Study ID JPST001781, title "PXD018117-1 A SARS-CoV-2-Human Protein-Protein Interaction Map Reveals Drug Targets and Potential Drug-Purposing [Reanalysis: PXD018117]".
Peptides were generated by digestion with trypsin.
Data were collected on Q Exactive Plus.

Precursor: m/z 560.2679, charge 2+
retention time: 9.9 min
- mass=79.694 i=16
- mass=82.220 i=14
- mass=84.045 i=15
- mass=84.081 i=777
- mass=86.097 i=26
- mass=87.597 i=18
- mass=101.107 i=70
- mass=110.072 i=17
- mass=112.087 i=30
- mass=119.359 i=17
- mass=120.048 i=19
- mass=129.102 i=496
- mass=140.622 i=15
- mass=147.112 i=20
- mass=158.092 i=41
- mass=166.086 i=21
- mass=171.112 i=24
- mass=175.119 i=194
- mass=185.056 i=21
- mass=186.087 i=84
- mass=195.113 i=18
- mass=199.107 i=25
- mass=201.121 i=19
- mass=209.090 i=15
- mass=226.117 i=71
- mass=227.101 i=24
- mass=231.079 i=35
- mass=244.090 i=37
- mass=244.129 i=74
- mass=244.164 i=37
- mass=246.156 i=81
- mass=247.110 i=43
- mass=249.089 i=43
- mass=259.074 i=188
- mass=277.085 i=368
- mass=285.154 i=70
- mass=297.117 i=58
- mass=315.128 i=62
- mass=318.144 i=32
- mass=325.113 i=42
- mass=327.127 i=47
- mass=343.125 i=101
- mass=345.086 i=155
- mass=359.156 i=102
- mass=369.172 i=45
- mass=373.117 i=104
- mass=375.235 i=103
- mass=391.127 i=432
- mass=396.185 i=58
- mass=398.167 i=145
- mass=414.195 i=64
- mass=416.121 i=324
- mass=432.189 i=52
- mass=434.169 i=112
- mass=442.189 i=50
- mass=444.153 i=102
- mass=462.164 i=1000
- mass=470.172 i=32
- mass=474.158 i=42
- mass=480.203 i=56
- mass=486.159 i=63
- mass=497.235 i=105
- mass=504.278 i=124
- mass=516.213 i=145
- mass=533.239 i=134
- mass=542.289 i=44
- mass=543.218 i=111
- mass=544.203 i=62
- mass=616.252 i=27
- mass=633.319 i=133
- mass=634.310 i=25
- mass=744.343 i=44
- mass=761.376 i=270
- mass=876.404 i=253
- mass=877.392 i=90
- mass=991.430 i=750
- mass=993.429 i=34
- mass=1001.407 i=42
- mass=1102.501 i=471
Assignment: KDDQEETVR 99%
PTMs: none; Precursor error: +0.8 ppm; Intensity explained: 33%; Bond coverage: 7 of 8; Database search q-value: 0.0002; Measured neutral mass: 1118.521 Da; Residues the ladder does not order: T7-V8
Ion assignments:
immonium E-H2O: 84.045
immonium K-NH3: 84.081
a1: 101.107
immonium R-NH3: 112.087
y1-NH3: 158.092
y1: 175.119
b2-H2O: 226.117
b2-NH3: 227.101
b2: 244.129
b3: 359.156
y3: 375.235
y4: 504.278
b5: 616.252
y5: 633.319
y6-NH3: 744.343
y6: 761.376
y7: 876.404
y8: 991.430